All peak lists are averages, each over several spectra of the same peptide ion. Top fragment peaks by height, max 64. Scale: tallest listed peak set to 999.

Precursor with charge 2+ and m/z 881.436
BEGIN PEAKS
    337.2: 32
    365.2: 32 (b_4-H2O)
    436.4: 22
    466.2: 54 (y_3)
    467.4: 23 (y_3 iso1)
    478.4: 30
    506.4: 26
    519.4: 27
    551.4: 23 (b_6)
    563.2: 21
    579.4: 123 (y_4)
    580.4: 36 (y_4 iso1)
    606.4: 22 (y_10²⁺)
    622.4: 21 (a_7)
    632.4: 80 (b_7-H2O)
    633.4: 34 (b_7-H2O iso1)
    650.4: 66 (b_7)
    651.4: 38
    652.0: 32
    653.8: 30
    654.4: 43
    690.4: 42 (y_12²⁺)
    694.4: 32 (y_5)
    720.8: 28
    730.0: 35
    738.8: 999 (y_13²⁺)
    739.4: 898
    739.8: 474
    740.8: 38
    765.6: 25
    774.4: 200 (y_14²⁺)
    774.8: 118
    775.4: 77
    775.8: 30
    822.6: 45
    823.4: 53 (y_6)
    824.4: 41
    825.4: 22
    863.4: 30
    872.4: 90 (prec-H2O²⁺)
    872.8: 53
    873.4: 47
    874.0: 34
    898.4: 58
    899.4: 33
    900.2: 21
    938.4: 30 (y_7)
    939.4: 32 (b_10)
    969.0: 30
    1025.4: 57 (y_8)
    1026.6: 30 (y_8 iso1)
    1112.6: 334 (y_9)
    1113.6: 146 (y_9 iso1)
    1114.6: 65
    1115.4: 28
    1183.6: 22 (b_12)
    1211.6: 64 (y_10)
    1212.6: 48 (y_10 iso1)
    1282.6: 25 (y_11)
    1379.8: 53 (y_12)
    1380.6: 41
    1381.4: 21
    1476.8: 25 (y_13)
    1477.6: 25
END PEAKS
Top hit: LTAPPAVSSDEDIQYR (prob. 0.99)
Calculated mass: 1760.8581 Da | Matched intensity: 52% | Order not shown by the fragments: L1-T2, Q14-R16

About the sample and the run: Organism: Danio rerio. Fragmentation used: CID. MS2 resolution: low (0.5 m/z tolerance).